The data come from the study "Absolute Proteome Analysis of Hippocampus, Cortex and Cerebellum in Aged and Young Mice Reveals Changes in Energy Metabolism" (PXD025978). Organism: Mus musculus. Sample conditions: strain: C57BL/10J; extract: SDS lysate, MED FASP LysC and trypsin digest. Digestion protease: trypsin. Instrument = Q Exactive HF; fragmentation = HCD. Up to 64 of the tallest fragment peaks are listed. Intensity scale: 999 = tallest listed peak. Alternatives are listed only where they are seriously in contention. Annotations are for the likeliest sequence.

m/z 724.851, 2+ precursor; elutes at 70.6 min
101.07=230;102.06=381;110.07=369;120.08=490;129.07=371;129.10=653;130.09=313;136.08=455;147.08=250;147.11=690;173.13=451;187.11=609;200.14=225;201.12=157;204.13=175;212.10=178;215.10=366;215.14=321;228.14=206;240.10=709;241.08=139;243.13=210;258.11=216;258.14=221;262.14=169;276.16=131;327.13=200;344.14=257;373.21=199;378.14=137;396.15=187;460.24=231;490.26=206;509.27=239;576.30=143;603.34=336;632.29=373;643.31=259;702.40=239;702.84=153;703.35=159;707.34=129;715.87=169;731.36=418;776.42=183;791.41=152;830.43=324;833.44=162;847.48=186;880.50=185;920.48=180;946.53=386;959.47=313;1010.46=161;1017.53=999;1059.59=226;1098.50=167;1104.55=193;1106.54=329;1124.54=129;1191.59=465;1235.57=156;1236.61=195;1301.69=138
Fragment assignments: 101.07 -> Imm-Q | 102.06 -> a1 | 129.10 -> y1-H2O | 130.09 -> y1-NH3 | 147.11 -> y1 | 240.10 -> b2-H2O | 241.08 -> b2-NH3 | 258.11 -> b2 | 262.14 -> y2 | 327.13 -> b3-H2O | 490.26 -> y4 | 509.27 -> y9(2+) | 603.34 -> y5 | 643.31 -> int(PSMVLD) | 702.40 -> y6 | 833.44 -> y7 | 920.48 -> y8 | 1017.53 -> y9 | 1104.55 -> y10 | 1191.59 -> y11
Candidates, best first:
1. EQSSPSMVLDIDK: 0.99
Theoretical neutral mass: 1447.6865 Da; Explained intensity: 39%; Bonds covered: 10 of 12; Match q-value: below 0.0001; From protein: Rho-associated protein kinase 1 (Rock1, P70335); Residues: 1160-1172; Measured neutral mass: 1447.687 Da; Residues whose order the peaks leave open: E1-Q2, D10-I11
Likely also present: DVEFEVVGDSPEK [z=2] - 215.10 -> b2 | 276.16 -> y2 | 344.14 -> b3 | 373.21 -> y3 | 460.24 -> y4 | 632.29 -> y6 | 731.36 -> y7 | 830.43 -> y8 | 959.47 -> y9 | 1106.54 -> y10